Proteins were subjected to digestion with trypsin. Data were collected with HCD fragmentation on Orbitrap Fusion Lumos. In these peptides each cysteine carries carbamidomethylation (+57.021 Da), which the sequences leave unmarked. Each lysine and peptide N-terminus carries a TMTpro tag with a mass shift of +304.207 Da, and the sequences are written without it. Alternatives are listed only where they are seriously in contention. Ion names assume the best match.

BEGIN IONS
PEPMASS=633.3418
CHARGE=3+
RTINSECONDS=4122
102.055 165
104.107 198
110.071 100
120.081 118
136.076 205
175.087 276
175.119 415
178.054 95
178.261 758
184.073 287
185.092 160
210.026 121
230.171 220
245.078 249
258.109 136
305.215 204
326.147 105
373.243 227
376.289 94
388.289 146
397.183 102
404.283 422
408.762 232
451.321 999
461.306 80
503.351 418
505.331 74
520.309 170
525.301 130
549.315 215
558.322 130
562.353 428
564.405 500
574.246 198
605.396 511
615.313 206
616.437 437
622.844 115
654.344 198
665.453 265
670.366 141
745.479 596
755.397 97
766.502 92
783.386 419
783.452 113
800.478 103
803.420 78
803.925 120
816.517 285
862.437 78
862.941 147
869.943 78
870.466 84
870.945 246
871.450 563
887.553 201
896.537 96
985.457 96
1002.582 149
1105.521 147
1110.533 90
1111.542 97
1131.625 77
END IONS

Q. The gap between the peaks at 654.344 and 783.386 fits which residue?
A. The two peaks differ by 129.042; this matches glutamate (E), residue mass 129.043.

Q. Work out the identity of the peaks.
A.
| m/z | ion |
|---|---|
| 175.119 | y1 |
| 800.478 | y6 |
| 558.322 | y8²⁺ |
| 622.844 | y9²⁺ |
| 525.301 | b2 |
| 654.344 | b3 |
| 783.386 | b4 |
| 985.457 | b5 |
| 670.366 | y5-NH3 |
| 783.452 | y6-NH3 |
| 896.537 | y7-NH3 |
| 549.315 | y8-H2O²⁺ |
| 102.055 | immonium E |
| 136.076 | immonium Y |
| 305.215 | intact tag |

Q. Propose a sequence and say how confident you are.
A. GYEEW(+15.99)LLNEIRR
Confidence: 0.90